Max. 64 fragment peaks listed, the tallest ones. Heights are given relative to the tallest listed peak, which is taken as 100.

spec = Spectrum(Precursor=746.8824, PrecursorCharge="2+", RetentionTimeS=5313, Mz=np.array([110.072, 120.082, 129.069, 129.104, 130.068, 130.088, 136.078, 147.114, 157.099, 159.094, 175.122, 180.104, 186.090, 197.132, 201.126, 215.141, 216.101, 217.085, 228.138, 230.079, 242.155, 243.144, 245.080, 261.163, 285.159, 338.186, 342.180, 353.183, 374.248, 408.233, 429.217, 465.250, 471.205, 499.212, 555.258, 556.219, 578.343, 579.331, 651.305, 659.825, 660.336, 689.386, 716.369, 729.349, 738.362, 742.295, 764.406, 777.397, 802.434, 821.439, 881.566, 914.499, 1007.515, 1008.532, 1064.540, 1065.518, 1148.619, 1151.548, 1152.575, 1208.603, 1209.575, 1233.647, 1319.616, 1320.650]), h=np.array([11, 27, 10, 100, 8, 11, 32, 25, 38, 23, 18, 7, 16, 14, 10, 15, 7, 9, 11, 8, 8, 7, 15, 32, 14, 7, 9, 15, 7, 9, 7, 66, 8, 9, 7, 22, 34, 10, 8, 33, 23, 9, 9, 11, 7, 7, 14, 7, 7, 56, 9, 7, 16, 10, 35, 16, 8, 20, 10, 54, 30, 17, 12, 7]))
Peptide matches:
  GVQGSGWGWLGFNK (99%)
PTMs: none | Chemical formula: C70H97N19O18 | Monoisotopic mass: 1491.7259 Da | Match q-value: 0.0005 | Measured neutral mass: 1491.750 Da | Specificity: one end was not made by the enzyme | Order not shown by the fragments: G1-V2
Peak annotations:
mz,ion
120.082,imm F
129.104,a2
130.088,y1-NH3
147.114,y1
157.099,b2
159.094,imm W
186.090,int(QG)
228.138,int(VQ)
261.163,y2
285.159,b3
342.180,b4
408.233,y3
429.217,b5
465.250,y4
578.343,y5
659.825,y12-H2O^2
729.349,b8
738.362,p-NH3^2
764.406,y6
821.439,y7
1007.515,y8
1064.540,y9
1208.603,y11
1319.616,y12-NH3

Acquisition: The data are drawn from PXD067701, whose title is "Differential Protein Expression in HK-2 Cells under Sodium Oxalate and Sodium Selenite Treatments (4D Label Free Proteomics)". The analysed material came from Homo sapiens. Recorded for this sample: strain: HK-2; material: cells; treatment: sodium oxalate. Digestion protease: trypsin. Fragmentation: HCD; instrument: Q Exactive.